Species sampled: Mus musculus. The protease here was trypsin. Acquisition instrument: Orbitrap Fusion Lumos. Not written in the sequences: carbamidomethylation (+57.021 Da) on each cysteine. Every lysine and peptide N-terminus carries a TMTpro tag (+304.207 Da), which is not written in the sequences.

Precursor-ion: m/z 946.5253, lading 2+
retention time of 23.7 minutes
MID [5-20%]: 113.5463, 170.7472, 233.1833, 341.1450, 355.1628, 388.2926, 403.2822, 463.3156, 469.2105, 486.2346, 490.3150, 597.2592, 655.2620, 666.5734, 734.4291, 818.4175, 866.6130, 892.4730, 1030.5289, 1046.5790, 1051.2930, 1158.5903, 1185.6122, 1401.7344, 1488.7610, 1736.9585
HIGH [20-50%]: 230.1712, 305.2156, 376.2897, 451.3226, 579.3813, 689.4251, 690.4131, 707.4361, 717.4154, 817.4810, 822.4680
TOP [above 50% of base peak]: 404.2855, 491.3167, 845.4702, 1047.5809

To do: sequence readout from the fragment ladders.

A neutral mass of 1891.036 Da follows from the precursor at m/z 946.5253 with charge 2+.

The y series is read from the C-terminus and starts from water plus a proton (19.018):
y1 451.3226: +432.3048 = K(+304.21)
y2 579.3813: +128.0587 = Q
y3 707.4361: +128.0548 = Q
y4 822.4680: +115.0319 = D
y6 1047.5809: +225.1129 = perhaps P + Q (order unknown)
y(n) 1401.7344: +354.1535 = residues left unassigned
y(n) 1488.7610: +87.0266 = S
Spacing between the final y ion and MH+: 403.28 = V with the terminal +304.21

With a proton (1.007) as the starting point, the b ladder from the N-terminus reads:
b1 404.2855: +403.2782 = V with the terminal +304.21
b2 491.3167: +87.0312 = S
b4 717.4154: +226.0987 = perhaps E + P (order unknown)
b5 845.4702: +128.0548 = Q
b(n) 1185.6122: +340.1420 = residues left unassigned
What remains between the final b ion and the whole peptide (MH+, less water)? 688.42 = residues left unassigned

Combined: VS[226.0987 Da]Q[225.1129 Da]DQQK. These steps give only the mass of each gap.

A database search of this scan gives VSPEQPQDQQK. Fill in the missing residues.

PE accounts for the 226.0987 gap (calc. 226.095).
PQ accounts for the 225.1129 gap (calc. 225.111).
Total: 1891.030 Da calculated, 1891.036 Da from the precursor.

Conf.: 99%
Peaks accounted for: 305.2156 tag ion | 341.1450 internal PQD | 355.1628 internal PEQ | 376.2897 a1 | 404.2855 b1 | 451.3226 y1 | 491.3167 b2 | 579.3813 y2 | 689.4251 y3-H2O | 690.4131 y3-NH3 | 707.4361 y3 | 717.4154 b4 | 817.4810 a5 | 822.4680 y4 | 845.4702 b5 | 1047.5809 y6 | 1185.6122 b8 | 1401.7344 y9 | 1488.7610 y10